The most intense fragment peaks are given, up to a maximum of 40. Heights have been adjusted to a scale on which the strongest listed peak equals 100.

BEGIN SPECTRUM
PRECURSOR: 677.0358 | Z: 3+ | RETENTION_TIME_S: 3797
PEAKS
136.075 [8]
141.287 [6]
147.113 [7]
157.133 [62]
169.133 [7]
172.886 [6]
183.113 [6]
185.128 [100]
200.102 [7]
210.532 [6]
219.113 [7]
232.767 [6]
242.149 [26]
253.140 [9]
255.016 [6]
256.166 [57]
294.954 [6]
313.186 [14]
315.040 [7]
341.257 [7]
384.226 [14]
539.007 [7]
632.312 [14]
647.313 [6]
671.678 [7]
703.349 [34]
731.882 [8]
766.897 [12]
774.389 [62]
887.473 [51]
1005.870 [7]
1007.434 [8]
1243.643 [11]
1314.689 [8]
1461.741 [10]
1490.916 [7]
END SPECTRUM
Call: IAALQAFADQLIAAGH(cam)YAK
Match confidence: 70%
Observed mass: 2028.086 Da
Peak assignments:
  185.13 b2
  774.39 y7
  157.13 a2
  256.17 b3
  887.47 y8
  703.35 y6
  242.15 internal LQ
  632.31 y5
  384.23 internal AALQ
  313.19 internal ALQ
  766.90 y14^2
  1243.64 y11
  1461.74 y13
  1314.69 y12
  136.08 Imm-Y
  147.11 y1
  219.11 internal AF
  200.10 internal QA

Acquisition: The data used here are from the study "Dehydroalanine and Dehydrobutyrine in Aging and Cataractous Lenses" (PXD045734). Species of origin: Homo sapiens. The sample: material: lens fiber cells; extract: urea-insoluble fraction; lens region: cortex. The digesting enzyme was trypsin. Measured on Q Exactive (HCD).